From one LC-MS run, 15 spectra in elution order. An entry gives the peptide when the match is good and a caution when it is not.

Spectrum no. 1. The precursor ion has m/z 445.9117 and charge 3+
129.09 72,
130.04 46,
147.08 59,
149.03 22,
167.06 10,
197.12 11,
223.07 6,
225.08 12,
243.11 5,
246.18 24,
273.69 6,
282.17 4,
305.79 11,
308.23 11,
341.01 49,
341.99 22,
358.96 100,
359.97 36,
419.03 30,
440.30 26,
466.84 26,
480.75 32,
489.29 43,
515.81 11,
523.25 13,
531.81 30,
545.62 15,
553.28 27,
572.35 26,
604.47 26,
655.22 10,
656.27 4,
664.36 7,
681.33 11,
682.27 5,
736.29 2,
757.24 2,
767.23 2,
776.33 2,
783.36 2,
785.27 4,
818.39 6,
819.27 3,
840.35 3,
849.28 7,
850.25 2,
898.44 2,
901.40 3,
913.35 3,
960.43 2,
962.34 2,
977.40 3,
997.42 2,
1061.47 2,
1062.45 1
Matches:
1) KLEM(ox)HQGHLVK [0.99]
Chemical formula: C58H98N18O16S
Calculated monoisotopic mass: 1334.7129 Da
Mass error: +0.3 ppm
Cleavages seen: 8 of 10
Explained peaks: 129.09 y(1)-H2O; 147.08 y(1); 225.08 b(2)-NH3; 246.18 y(2); 341.01 y(6)²⁺; 489.29 b(8)²⁺; 545.62 b(9)²⁺; 553.28 y(5); 604.47 y(10)²⁺; 655.22 b(5); 656.27 b(5) iso1; 664.36 y(6)-NH3; 681.33 y(6); 682.27 y(6) iso1; 783.36 b(6); 818.39 y(7); 819.27 y(7) iso1; 840.35 b(7); 960.43 b(8)-NH3; 977.40 b(8)

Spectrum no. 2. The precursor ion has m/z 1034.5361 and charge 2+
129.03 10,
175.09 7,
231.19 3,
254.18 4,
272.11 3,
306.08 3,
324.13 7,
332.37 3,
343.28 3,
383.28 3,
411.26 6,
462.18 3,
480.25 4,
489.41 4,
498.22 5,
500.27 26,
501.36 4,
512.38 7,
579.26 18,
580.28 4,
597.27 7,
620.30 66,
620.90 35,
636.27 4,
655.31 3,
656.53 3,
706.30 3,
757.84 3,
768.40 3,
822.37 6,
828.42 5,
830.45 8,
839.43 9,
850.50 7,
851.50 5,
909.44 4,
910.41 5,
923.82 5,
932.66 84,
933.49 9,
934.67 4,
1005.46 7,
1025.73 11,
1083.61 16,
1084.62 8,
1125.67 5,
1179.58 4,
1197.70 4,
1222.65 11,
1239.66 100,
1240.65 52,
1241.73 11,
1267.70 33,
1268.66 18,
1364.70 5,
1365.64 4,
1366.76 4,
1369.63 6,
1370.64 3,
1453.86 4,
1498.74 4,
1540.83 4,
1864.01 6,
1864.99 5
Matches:
1) VTAVEAKEDGIYVTMEGKK [0.90]
Chemical formula: C90H150N22O31S
Calculated monoisotopic mass: 2067.0558 Da
Mass error: +0.9 ppm
Cleavages seen: 6 of 18
Explained peaks: 129.03 y(1)-H2O; 254.18 b(3)-H2O; 272.11 b(3); 332.37 y(3); 343.28 a(4); 500.27 b(5); 501.36 b(5) iso1; 620.90 y(11)²⁺; 828.42 b(8); 1025.73 prec-H2O²⁺; 1125.67 y(10); 1222.65 y(11)-H2O; 1240.65 y(11); 1241.73 y(11) iso1; 1369.63 y(12); 1370.64 y(12) iso1

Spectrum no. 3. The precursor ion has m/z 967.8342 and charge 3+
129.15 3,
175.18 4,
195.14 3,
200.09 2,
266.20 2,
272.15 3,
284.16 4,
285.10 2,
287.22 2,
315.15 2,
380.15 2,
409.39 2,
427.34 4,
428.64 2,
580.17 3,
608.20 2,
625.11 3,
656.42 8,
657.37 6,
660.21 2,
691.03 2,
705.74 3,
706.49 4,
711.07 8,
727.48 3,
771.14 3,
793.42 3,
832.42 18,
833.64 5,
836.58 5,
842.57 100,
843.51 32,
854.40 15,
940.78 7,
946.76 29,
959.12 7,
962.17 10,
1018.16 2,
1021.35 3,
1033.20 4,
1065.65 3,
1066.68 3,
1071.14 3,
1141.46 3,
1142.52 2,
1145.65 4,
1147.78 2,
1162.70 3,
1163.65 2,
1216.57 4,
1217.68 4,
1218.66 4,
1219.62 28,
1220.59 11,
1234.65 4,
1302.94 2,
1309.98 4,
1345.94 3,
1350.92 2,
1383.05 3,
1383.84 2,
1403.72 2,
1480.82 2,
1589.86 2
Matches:
1) HGGQEVYHIHMHLLGGRPLGPM(ox)LAHK [0.70]
2) HGGQEVYHIHM(ox)HLLGGRPLGPMLAHK [0.15]
The doubt is over which residue is modified.
Explained peaks (top candidate): 129.15 y(1)-H2O; 195.14 b(2); 284.16 y(2); 380.15 b(4); 608.20 b(6); 1021.35 b(9); 1141.46 b(10)-NH3; 1142.52 b(10)-NH3 iso1; 1147.78 y(20)²⁺; 1217.68 b(22)²⁺; 1309.98 b(24)²⁺; 1383.05 y(25)²⁺

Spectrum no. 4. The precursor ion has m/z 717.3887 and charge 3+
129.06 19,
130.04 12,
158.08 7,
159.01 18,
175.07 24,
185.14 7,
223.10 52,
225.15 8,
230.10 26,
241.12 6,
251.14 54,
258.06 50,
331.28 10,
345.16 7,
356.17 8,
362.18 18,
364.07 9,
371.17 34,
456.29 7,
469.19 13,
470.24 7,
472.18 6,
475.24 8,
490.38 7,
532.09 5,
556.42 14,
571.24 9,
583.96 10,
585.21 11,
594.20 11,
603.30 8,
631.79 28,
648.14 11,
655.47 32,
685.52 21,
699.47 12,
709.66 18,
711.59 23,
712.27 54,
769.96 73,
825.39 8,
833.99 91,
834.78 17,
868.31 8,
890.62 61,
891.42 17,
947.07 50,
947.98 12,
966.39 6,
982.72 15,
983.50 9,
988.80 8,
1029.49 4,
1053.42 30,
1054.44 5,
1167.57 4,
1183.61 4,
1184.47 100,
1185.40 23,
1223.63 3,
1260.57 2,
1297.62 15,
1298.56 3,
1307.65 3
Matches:
1) WALLKDEQSVHQIAAERR [0.99]
Chemical formula: C94H152N30O28
Calculated monoisotopic mass: 2149.1392 Da
Mass error: +2.3 ppm
Cleavages seen: 11 of 17
Explained peaks: 158.08 y(1)-NH3; 159.01 imm(W); 175.07 y(1); 230.10 a(2); 258.06 b(2); 331.28 y(2); 364.07 b(6)²⁺; 371.17 b(3); 456.29 a(4); 475.24 y(12)³⁺; 556.42 y(14)³⁺; 583.96 y(10)²⁺; 585.21 y(5)-NH3; 594.20 y(15)³⁺ or b(5)-H2O; 631.79 y(16)³⁺; 648.14 y(11)²⁺; 655.47 y(17)³⁺; 699.47 a(6); 711.59 prec-H2O³⁺; 712.27 y(12)²⁺; 769.96 y(13)²⁺; 833.99 y(14)²⁺; 890.62 y(15)²⁺; 947.07 y(16)²⁺; 966.39 b(8)-H2O; 982.72 y(17)²⁺; 988.80 b(17)²⁺; 1053.42 b(9)-H2O; 1307.65 b(11)

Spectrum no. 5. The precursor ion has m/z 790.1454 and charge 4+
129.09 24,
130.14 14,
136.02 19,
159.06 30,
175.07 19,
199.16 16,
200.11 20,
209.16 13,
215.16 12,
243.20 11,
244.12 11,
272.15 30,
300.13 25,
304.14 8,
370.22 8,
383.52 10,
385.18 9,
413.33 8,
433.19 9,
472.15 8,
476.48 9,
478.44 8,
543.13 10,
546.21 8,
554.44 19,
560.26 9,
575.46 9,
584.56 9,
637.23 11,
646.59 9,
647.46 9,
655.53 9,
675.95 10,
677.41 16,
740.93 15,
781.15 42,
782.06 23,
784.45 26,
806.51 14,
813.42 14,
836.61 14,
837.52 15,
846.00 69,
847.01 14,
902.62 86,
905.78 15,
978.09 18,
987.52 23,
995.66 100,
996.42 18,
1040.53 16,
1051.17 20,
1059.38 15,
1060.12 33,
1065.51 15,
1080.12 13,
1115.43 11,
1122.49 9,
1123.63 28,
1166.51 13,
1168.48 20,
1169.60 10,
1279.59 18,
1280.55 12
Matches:
1) KQIALTEQGAQWLEENREQVEMIEER [0.99]
Chemical formula: C134H217N39O47S
Calculated monoisotopic mass: 3156.5510 Da
Mass error: +0.5 ppm
Cleavages seen: 17 of 25
Explained peaks: 129.09 b(2)²⁺; 159.06 imm(W); 175.07 y(1); 304.14 y(2); 370.22 b(3); 433.19 y(3); 546.21 y(4); 554.44 b(5); 655.53 b(6); 677.41 y(5); 781.15 y(12)²⁺; 784.45 b(7); 806.51 y(6); 846.00 y(13)²⁺; 902.62 y(14)²⁺; 995.66 y(15)²⁺; 1040.53 b(10); 1059.38 y(16)²⁺; 1123.63 y(18)²⁺; 1168.48 b(11); 1169.60 b(11) iso1

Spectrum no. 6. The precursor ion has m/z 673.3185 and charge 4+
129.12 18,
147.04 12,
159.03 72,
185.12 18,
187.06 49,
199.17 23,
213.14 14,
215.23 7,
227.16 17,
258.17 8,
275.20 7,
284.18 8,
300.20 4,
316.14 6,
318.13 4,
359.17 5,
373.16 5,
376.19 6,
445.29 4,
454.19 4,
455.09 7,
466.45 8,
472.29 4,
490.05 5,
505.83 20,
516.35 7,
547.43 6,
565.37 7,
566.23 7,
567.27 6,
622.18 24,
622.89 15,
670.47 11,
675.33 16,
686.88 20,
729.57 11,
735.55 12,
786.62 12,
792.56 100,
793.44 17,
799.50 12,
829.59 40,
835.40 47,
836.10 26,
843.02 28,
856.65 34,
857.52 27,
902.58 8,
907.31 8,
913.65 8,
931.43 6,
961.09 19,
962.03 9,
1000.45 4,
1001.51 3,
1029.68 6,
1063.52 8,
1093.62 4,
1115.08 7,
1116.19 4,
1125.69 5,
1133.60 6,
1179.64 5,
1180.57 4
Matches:
1) DAEGMEHHVSEETLDAFRLFTQK [0.99]
Chemical formula: C116H176N32O40S
Calculated monoisotopic mass: 2689.2442 Da
Mass error: +0.2 ppm
Cleavages seen: 15 of 22
Explained peaks: 129.12 y(1)-H2O; 147.04 y(1); 159.03 a(2); 187.06 b(2); 258.17 y(2)-NH3; 275.20 y(2); 316.14 b(3); 359.17 y(3)-NH3; 373.16 b(4); 376.19 y(3); 454.19 b(8)²⁺; 505.83 y(8)²⁺; 547.43 b(10)²⁺; 670.47 y(11)²⁺; 686.88 y(17)³⁺; 792.56 y(6); 793.44 y(6) iso1; 799.50 y(13)²⁺; 829.59 y(21)-H2O³⁺; 835.40 y(21)³⁺; 843.02 y(14)²⁺; 907.31 b(8); 961.09 y(16)²⁺; 1029.68 y(17)²⁺; 1093.62 b(10); 1125.69 y(9)

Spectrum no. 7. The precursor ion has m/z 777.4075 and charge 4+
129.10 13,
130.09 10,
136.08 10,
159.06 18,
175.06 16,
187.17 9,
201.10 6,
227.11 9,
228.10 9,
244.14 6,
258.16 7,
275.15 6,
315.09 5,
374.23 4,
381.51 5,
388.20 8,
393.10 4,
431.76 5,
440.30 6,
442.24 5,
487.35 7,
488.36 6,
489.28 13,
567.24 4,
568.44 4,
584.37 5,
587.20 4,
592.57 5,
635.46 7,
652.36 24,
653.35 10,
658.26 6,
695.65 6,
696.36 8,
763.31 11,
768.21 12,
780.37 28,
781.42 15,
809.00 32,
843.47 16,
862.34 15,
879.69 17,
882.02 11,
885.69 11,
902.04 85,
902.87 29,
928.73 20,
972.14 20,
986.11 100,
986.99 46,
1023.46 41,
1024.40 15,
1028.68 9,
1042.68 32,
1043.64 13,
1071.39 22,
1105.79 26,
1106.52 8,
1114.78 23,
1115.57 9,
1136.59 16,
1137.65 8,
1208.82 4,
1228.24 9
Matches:
1) SLNRIYDQMLRPEWPALGSVQYTIQK [0.99]
Chemical formula: C140H220N38O40S
Calculated monoisotopic mass: 3105.6070 Da
Mass error: -2.0 ppm
Cleavages seen: 17 of 25
Explained peaks: 129.10 y(1)-H2O; 136.08 imm(Y); 159.06 imm(W); 201.10 b(2); 258.16 y(2)-NH3; 275.15 y(2); 315.09 b(3); 374.23 b(6)²⁺; 388.20 y(3); 431.76 b(7)²⁺; 440.30 y(7)²⁺; 489.28 y(4); 567.24 b(5)-NH3; 584.37 b(5); 652.36 y(5); 653.35 y(5) iso1; 696.36 b(11)²⁺; 763.31 y(6)-NH3; 780.37 y(6); 781.42 y(6) iso1; 809.00 b(13)²⁺; 862.34 b(7); 902.04 b(14)²⁺; 986.11 b(16)²⁺; 1023.46 y(9); 1024.40 y(9) iso1; 1042.68 b(17)²⁺; 1071.39 b(18)²⁺; 1114.78 b(19)²⁺ or y(19)-NH3²⁺; 1136.59 y(10); 1137.65 y(10) iso1; 1228.24 b(21)²⁺

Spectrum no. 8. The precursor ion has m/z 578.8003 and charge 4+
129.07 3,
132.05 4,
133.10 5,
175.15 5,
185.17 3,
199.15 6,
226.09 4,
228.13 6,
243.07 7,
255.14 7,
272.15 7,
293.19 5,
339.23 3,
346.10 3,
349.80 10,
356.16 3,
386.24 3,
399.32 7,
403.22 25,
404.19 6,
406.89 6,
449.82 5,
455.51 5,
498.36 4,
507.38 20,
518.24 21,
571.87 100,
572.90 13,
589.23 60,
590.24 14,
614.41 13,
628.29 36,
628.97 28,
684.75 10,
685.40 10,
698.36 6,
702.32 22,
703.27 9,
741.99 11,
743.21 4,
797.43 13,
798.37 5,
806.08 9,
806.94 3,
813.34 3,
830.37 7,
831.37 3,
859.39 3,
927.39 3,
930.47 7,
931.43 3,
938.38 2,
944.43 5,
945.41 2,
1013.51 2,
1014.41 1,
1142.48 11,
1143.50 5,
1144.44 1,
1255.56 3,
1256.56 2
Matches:
1) SRGFHLVTDEILNQLADMPR [0.99]
Chemical formula: C100H162N30O31S
Calculated monoisotopic mass: 2311.1743 Da
Mass error: -1.0 ppm
Cleavages seen: 15 of 19
Explained peaks: 175.15 y(1); 226.09 b(2)-H2O; 255.14 y(2)-NH3; 272.15 y(2); 293.19 b(5)²⁺; 349.80 b(6)²⁺; 386.24 y(3)-NH3; 399.32 b(7)²⁺; 403.22 y(3); 404.19 y(3) iso1; 449.82 b(8)²⁺; 507.38 b(9)²⁺; 518.24 y(4); 571.87 b(10)²⁺; 589.23 y(5); 590.24 y(5) iso1; 628.29 b(11)²⁺; 684.75 b(12)²⁺; 698.36 b(6); 702.32 y(6); 703.27 y(6) iso1; 741.99 b(13)²⁺; 797.43 b(7); 798.37 b(7) iso1; 806.08 b(14)²⁺; 813.34 y(7)-NH3; 830.37 y(7); 831.37 y(7) iso1; 927.39 y(8)-NH3; 944.43 y(8); 945.41 y(8) iso1; 1013.51 b(9); 1014.41 b(9) iso1; 1142.48 b(10); 1143.50 b(10) iso1; 1255.56 b(11); 1256.56 b(11) iso1

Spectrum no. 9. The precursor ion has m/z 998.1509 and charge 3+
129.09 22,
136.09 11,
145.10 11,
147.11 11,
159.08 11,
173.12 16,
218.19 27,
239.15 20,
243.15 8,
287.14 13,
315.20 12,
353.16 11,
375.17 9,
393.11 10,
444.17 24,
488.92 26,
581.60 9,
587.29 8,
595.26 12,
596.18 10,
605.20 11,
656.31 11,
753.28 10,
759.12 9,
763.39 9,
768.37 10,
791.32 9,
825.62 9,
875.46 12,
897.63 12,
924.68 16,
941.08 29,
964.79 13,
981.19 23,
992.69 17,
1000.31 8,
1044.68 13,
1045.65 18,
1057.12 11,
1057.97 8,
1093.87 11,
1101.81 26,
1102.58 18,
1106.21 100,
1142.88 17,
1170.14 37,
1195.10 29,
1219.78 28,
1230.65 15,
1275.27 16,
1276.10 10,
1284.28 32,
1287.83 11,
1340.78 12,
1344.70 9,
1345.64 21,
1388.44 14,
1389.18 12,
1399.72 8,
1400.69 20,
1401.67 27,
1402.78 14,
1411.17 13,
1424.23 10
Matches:
1) TAMDDAWLKLVVDQEDADGRFATPEAK [0.99]
Chemical formula: C130H202N34O45S
Calculated monoisotopic mass: 2991.4284 Da
Mass error: +0.8 ppm
Cleavages seen: 14 of 26
Explained peaks: 129.09 y(1)-H2O; 145.10 a(2); 147.11 y(1); 159.08 imm(W); 173.12 b(2); 218.19 y(2); 444.17 y(4); 488.92 y(9)²⁺; 587.29 b(6)-H2O; 605.20 b(6); 763.39 y(7); 791.32 b(7); 825.62 y(15)²⁺; 924.68 y(17)²⁺; 941.08 y(25)³⁺; 964.79 y(26)³⁺; 981.19 y(18)²⁺; 1101.81 y(20)²⁺; 1195.10 y(21)²⁺; 1275.27 b(23)²⁺; 1287.83 y(23)²⁺; 1345.64 y(24)²⁺; 1388.44 b(25)²⁺; 1411.17 y(25)²⁺

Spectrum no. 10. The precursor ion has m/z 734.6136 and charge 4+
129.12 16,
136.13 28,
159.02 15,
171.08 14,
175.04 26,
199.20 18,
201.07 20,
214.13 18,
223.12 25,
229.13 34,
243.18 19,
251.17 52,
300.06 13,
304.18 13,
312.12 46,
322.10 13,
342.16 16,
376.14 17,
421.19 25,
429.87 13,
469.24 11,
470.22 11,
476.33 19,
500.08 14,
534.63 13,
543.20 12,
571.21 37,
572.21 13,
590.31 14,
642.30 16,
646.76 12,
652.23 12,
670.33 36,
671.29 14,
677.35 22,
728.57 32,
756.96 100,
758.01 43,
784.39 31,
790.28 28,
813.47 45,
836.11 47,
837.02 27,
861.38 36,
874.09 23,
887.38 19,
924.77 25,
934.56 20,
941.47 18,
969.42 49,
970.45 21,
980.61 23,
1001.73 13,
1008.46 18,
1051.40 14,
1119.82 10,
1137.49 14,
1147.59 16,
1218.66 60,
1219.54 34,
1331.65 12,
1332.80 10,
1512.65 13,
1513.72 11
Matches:
1) DRPMAVNGQVEILPMM(ox)YLALSYDHR [0.65]
2) DRPMAVNGQVEILPM(ox)MYLALSYDHR [0.30]
The doubt is over which residue is modified.
Explained peaks (top candidate): 136.13 imm(Y); 175.04 y(1); 214.13 y(3)²⁺; 312.12 y(2); 421.19 b(8)²⁺; 500.08 b(4); 543.20 a(5); 571.21 b(5); 590.31 y(4); 642.30 a(6); 646.76 b(12)-H2O²⁺; 652.23 b(6)-H2O; 670.33 b(6); 671.29 b(6) iso1; 677.35 y(5); 756.96 y(12)²⁺; 784.39 b(7); 790.28 y(6); 813.47 y(13)²⁺; 861.38 y(7); 934.56 y(15)²⁺; 969.42 b(9); 970.45 b(9) iso1; 1051.40 b(10)-NH3; 1137.49 y(9); 1218.66 y(21)²⁺; 1512.65 y(12); 1513.72 y(12) iso1

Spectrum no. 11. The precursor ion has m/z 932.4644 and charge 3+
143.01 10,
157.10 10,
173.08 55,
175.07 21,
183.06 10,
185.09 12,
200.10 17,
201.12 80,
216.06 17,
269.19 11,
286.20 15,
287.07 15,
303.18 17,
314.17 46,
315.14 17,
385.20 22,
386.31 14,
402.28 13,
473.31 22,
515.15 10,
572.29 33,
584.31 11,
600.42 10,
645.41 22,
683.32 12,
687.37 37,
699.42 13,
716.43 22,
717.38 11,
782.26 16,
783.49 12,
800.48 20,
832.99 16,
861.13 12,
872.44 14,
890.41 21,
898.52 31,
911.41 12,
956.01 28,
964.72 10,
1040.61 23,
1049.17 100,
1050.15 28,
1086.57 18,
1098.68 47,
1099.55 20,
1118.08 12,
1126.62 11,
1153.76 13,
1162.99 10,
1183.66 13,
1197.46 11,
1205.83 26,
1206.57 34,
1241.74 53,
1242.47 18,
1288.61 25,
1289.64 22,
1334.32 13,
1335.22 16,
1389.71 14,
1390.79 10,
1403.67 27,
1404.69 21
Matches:
1) SLIASQVWDMNFDSDTNAIDVAVKR [0.99]
Chemical formula: C121H191N33O41S
Calculated monoisotopic mass: 2794.3596 Da
Mass error: +4.2 ppm
Cleavages seen: 19 of 24
Explained peaks: 157.10 y(1)-H2O; 173.08 a(2); 175.07 y(1); 183.06 b(2)-H2O; 201.12 b(2); 286.20 a(3); 303.18 y(2); 314.17 b(3); 385.20 b(4); 402.28 y(3); 473.31 y(4); 572.29 y(5); 600.42 b(6); 687.37 y(6); 699.42 b(7); 800.48 y(7); 832.99 y(15)²⁺; 898.52 y(16)²⁺; 956.01 y(17)²⁺; 1049.17 y(18)²⁺; 1086.57 y(10); 1098.68 y(19)²⁺; 1162.99 y(20)²⁺; 1197.46 b(22)²⁺; 1206.57 y(21)²⁺; 1241.74 y(22)²⁺; 1288.61 y(12); 1289.64 y(12) iso1; 1403.67 y(13); 1404.69 y(13) iso1

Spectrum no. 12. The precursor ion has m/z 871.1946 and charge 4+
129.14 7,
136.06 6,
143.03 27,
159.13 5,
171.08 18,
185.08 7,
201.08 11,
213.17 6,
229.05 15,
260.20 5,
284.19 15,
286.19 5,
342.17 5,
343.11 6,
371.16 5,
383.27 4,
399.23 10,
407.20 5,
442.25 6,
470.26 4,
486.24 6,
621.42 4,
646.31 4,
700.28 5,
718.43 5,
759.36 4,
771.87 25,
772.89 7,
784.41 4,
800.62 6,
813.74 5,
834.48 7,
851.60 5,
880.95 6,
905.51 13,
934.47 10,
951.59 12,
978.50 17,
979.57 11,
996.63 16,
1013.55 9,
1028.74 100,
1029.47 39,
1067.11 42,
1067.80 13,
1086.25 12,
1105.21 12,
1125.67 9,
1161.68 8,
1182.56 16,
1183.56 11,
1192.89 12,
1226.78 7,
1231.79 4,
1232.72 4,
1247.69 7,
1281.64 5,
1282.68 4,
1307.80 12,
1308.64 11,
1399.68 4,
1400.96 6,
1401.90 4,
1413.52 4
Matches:
1) GLIDPGESVYEAANRELKEEVGFGANDLTFLK [0.99]
Chemical formula: C155H241N39O52
Calculated monoisotopic mass: 3480.7413 Da
Mass error: +2.3 ppm
Cleavages seen: 15 of 31
Explained peaks: 129.14 y(1)-H2O; 136.06 imm(Y); 143.03 a(2); 171.08 b(2); 260.20 y(2); 284.19 b(3); 399.23 b(4); 407.20 y(3); 621.42 y(5); 718.43 y(6)-H2O; 834.48 y(15)²⁺; 851.60 b(16)²⁺; 905.51 y(24)³⁺; 934.47 y(25)³⁺; 978.50 y(9); 979.57 y(9) iso1; 1013.55 b(10)-H2O; 1028.74 y(28)³⁺; 1067.11 y(29)³⁺; 1125.67 y(10); 1161.68 y(21)²⁺; 1182.56 y(11); 1183.56 y(11) iso1; 1281.64 y(12); 1282.68 y(12) iso1; 1307.80 y(23)²⁺ or b(25)-H2O²⁺; 1399.68 b(14)-NH3; 1400.96 y(25)²⁺

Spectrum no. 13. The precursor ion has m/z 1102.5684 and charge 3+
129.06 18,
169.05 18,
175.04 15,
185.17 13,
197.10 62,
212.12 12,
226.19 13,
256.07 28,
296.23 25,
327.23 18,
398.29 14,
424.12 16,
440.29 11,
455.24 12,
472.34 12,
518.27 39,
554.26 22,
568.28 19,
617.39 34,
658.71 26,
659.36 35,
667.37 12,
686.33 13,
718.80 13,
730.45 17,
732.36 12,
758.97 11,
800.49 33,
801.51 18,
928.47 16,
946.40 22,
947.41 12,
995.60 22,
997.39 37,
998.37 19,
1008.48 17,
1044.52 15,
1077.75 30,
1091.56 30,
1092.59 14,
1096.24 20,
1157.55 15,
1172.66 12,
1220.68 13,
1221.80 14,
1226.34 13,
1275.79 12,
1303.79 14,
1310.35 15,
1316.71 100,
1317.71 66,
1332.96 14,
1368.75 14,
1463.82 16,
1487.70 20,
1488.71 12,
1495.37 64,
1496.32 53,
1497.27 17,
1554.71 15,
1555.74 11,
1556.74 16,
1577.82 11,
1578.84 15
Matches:
1) FLDEKGQQPNPDFVLNFPQYQGASILLAR [0.90]
Chemical formula: C152H229N39O44
Calculated monoisotopic mass: 3304.6881 Da
Mass error: -1.4 ppm
Cleavages seen: 10 of 28
Explained peaks: 175.04 y(1); 455.24 y(4)-NH3; 472.34 y(4); 568.28 y(5)-NH3; 659.36 y(12)²⁺; 732.36 y(13)²⁺; 758.97 b(13)²⁺; 800.49 y(8); 801.51 y(8) iso1; 928.47 y(9) or b(8)-H2O; 946.40 b(8); 947.41 b(8) iso1; 995.60 b(17)²⁺; 1091.56 y(10); 1092.59 y(10) iso1; 1157.55 b(10); 1316.71 y(12); 1463.82 y(13); 1577.82 y(14)

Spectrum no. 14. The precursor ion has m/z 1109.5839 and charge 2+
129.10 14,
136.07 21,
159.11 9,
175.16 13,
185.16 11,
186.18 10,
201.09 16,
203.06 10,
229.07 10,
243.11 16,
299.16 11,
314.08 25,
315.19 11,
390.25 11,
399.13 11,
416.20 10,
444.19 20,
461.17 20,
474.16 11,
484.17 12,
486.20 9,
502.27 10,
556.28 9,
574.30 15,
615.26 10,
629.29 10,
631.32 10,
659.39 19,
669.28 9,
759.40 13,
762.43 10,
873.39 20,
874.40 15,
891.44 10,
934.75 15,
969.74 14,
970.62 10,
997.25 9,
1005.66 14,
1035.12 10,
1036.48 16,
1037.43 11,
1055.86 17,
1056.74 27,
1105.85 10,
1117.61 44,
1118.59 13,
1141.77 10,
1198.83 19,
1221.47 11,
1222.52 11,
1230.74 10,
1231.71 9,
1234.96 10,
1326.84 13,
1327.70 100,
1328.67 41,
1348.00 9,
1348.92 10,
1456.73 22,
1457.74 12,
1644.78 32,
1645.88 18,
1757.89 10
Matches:
1) ANQFLGMEPLPTFIANDVIK [0.99]
Chemical formula: C102H160N24O29S
Calculated monoisotopic mass: 2217.1504 Da
Mass error: +1.3 ppm
Cleavages seen: 10 of 19
Explained peaks: 129.10 y(1)-H2O; 243.11 y(2)-NH3; 314.08 b(3); 444.19 b(4)-NH3; 461.17 b(4); 474.16 y(4); 556.28 b(5)-H2O; 574.30 b(5); 631.32 b(6); 659.39 y(6); 762.43 b(7); 873.39 b(8)-H2O; 891.44 b(8); 1117.61 y(10); 1118.59 y(10) iso1; 1230.74 y(11); 1327.70 y(12); 1328.67 y(12) iso1; 1456.73 y(13); 1457.74 y(13) iso1; 1644.78 y(15); 1645.88 y(15) iso1; 1757.89 y(16)

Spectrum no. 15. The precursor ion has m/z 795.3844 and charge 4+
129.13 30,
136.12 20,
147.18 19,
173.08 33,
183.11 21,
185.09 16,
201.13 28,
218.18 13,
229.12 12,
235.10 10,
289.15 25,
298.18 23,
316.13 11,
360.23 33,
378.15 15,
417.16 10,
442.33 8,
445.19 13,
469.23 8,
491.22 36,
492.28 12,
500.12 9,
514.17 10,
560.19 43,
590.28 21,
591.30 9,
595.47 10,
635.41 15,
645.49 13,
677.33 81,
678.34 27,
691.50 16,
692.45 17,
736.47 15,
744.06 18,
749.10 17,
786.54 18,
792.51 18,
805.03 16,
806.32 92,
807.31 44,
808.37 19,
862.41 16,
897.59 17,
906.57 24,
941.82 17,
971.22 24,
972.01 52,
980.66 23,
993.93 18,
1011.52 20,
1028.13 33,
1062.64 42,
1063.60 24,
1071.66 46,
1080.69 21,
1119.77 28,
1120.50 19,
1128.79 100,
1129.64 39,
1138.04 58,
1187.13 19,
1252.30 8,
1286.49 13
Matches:
1) EADFDILEWRVDHFADLSNVESVMAAAK [0.99]
Chemical formula: C141H212N36O46S
Calculated monoisotopic mass: 3177.5077 Da
Mass error: +0.2 ppm
Cleavages seen: 13 of 27
Explained peaks: 129.13 y(1)-H2O; 147.18 y(1); 173.08 a(2); 183.11 b(2)-H2O; 201.13 b(2) or y(2)-NH3; 218.18 y(2); 289.15 y(3); 316.13 b(3); 360.23 y(4); 445.19 b(4)-H2O; 491.22 y(5); 492.28 y(5) iso1; 560.19 b(5)-H2O or b(9)²⁺; 590.28 y(6); 591.30 y(6) iso1; 635.41 y(18)³⁺; 677.33 y(7); 678.34 y(7) iso1; 792.51 y(21)³⁺; 806.32 y(8); 807.31 y(8) iso1; 980.66 b(16)²⁺; 1028.13 b(17)-H2O²⁺; 1071.66 b(18)-H2O²⁺; 1080.69 b(18)²⁺; 1187.13 b(20)²⁺

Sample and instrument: Protease: trypsin. Data were collected with HCD fragmentation on Orbitrap Fusion. Fragment m/z values are accurate only to about 0.5.